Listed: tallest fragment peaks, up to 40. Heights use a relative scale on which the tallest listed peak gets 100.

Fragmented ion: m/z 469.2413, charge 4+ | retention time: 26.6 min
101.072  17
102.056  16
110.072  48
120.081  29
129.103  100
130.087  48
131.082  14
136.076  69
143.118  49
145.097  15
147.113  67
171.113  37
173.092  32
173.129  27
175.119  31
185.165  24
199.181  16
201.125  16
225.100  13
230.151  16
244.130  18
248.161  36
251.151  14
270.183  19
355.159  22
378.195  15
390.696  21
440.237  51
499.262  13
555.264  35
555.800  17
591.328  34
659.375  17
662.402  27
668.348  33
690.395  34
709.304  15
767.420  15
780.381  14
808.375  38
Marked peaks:
m/z 147.113: y1
m/z 145.097: y3+++
m/z 659.375: y5
m/z 499.262: y8++
m/z 555.800: y9++
m/z 129.103: y1-H2O
m/z 130.087: y1-NH3
m/z 131.082: a2
m/z 102.056: imm. E
m/z 110.072: imm. H
m/z 136.076: imm. Y
Sequence: ASGNYATVISHNPETK(cam)K
Confidence in the match: 20%
Alternatives: ASGNYATVISHNPE(cam)TKK (confidence 15%)
Same sequence; the site is what is uncertain.
Precursor neutral mass: 1872.936 Da

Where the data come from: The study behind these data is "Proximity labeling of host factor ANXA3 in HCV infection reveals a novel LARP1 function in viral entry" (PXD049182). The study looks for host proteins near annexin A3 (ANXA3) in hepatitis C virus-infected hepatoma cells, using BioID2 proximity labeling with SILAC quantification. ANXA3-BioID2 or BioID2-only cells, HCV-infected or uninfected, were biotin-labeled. Sample details: organism: Homo sapiens; hepatitis C virus; strain: Huh7.5; material: cell lysate streptavidin pull-down; extract: biotinylated proteins, streptavidin enrichment, in-gel trypsin digest. Enzyme: trypsin. Acquisition details: instrument Q Exactive, fragmentation HCD.